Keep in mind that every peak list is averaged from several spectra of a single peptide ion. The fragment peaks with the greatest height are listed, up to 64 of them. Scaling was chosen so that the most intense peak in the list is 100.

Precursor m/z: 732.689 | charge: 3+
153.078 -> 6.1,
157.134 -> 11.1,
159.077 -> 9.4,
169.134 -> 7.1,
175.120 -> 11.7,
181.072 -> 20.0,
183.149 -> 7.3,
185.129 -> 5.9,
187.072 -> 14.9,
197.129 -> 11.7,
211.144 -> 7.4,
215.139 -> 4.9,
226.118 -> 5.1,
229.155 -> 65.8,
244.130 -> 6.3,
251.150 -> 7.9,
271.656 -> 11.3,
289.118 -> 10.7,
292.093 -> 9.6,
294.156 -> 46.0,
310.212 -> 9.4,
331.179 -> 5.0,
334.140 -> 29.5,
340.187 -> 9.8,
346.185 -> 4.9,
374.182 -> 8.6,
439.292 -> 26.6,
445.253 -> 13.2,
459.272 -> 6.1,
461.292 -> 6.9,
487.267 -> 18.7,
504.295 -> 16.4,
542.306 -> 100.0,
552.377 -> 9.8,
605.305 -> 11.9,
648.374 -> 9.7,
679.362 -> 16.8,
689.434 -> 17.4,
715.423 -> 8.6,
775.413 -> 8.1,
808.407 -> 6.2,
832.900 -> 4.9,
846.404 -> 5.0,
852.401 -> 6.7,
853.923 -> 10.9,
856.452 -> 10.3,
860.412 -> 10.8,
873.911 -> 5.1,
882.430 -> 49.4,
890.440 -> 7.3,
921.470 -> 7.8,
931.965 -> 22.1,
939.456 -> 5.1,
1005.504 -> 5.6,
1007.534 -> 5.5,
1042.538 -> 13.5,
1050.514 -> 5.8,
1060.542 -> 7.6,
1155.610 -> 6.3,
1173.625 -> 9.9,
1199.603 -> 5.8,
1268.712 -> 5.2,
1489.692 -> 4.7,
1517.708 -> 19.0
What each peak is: y1 +R = 175.120; y5 = 445.253; y6 +P = 542.306; y6^2+ = 271.656; y7 +H = 679.362; y7^2+ = 340.187; y16^2+ = 853.923; y17^2+ +G = 882.430; y18^2+ +V = 931.965; y19^2+ +F = 1005.504; b2 +DA = 187.072; b3 +F = 334.140; b14 = 1517.708; y17-17^2+ = 873.911; a2 = 159.077; a14 = 1489.692; int(PGA) = 226.118
Likeliest peptide: DAFVGPTLIAYSMEHPGAAAR, carrying a sodium ion in place of a proton (+21.982 Da) at an undetermined site (90%)
Source protein: Large ribosomal subunit protein uL10 (rplJ, P0A7J3)
Position in protein: 74-94

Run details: Organism: Escherichia coli. Acquired with HCD fragmentation.